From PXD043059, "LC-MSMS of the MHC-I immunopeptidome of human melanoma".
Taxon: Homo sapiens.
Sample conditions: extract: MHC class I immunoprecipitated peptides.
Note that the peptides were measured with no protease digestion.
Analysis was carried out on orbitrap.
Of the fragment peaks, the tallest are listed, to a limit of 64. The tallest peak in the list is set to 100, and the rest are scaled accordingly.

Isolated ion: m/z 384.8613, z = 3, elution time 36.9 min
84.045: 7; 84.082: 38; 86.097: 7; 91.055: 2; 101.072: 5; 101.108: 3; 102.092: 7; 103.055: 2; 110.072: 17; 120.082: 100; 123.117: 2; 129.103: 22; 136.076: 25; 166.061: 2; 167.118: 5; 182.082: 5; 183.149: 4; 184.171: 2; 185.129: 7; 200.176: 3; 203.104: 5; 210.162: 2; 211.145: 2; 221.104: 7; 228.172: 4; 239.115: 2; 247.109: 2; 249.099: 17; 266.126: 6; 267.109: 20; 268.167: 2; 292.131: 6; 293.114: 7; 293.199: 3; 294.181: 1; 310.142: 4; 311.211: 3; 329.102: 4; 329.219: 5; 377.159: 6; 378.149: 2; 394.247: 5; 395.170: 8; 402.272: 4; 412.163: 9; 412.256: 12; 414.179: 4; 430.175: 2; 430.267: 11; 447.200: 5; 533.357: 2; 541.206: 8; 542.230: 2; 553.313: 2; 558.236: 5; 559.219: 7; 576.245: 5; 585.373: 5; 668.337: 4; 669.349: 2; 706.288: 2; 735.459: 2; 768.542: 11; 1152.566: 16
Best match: KVTTFEHQY
How sure: confident, 99%
Formula: C53H77N13O16
Monoisotopic mass: 1151.5611 Da
Mass error: +0.8 ppm
Explained intensity: 74%
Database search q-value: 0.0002
Protein's organism: Homo sapiens
Measured neutral mass: 1151.562 Da
Order taken from the database: K1-V2
Peaks accounted for: 120.082 -> F immonium; 84.082 -> K-NH3 immonium; 136.076 -> Y immonium; 267.109 -> EH internal; 110.072 -> H immonium; 249.099 -> EH-H2O internal; 1152.566 -> precursor; 412.256 -> b(4)-H2O; 430.267 -> b(4); 395.170 -> EHQ internal; 293.114 -> y(2)-NH3; 84.045 -> E-H2O immonium; 559.219 -> y(4)-NH3; 292.131 -> y(2)-H2O; 377.159 -> EHQ-H2O internal; 266.126 -> HQ internal; 447.200 -> y(3); 576.245 -> y(4); 101.072 -> Q immonium; 203.104 -> TT internal; 558.236 -> y(4)-H2O; 182.082 -> y(1); 329.219 -> b(3); 228.172 -> b(2); 402.272 -> a(4); 414.179 -> FEH internal; 310.142 -> y(2); 311.211 -> b(3)-H2O; 200.176 -> a(2); 101.108 -> a(1); 210.162 -> b(2)-H2O; 706.288 -> y(5)-NH3; 211.145 -> b(2)-NH3; 430.175 -> y(3)-NH3; 239.115 -> EH-CO internal